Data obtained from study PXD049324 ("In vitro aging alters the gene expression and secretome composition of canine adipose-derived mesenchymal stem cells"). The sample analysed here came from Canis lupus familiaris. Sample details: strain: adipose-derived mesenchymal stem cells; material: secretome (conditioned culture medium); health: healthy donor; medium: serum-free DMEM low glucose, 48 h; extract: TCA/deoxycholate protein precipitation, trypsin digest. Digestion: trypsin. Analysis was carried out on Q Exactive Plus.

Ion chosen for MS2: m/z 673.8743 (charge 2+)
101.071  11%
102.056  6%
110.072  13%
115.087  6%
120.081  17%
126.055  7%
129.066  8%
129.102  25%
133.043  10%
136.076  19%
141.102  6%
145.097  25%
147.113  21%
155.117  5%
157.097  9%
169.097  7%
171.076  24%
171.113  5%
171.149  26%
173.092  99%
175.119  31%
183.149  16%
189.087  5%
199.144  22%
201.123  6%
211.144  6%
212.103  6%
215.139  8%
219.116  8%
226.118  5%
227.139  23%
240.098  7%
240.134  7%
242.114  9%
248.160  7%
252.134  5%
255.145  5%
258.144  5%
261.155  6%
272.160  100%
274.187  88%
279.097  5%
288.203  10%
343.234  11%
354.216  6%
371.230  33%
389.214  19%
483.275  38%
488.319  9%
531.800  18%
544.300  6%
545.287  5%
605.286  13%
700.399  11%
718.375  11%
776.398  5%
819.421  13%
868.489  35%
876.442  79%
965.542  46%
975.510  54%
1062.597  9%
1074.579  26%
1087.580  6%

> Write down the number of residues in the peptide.
Peptide length = 14 residues.

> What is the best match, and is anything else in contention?
VGAGPPPAPDLSLR, 98%

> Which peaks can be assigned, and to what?
129.102: a(2), 157.097: b(2), 175.119: y(1), 226.118: int(AGP), 252.134: int(GPP), 288.203: y(2), 483.275: y(9)²⁺, 488.319: y(4), 531.800: y(10)²⁺, 700.399: y(6), 868.489: y(8), 965.542: y(9), 1062.597: y(10)
Likely co-fragmented peptide: TAVVVGTITDDVR, 2+, precursor 673.37. Ions: 173.092: b(2), 272.160: b(3), 274.187: y(2), 371.230: b(4), 389.214: y(3), 605.286: y(5), 718.375: y(6), 819.421: y(7), 876.442: y(8), 975.510: y(9), 1074.579: y(10)